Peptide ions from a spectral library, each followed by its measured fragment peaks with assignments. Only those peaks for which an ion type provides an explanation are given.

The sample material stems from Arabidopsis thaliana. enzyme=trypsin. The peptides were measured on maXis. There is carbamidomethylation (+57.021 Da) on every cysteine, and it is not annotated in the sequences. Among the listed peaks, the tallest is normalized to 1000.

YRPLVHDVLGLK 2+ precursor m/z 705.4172
303.142  1000 b2-NH3
441.234  770 b7++
317.218  589 y3
881.461  518 b7
320.171  404 b2
430.302  348 y4
575.828  316 b10++
1093.609  285 b9
781.443  276 y7
644.409  266 y6
1090.664  245 y10
696.410  237 precursor-H2O++
529.374  231 y5
P(correct): 99%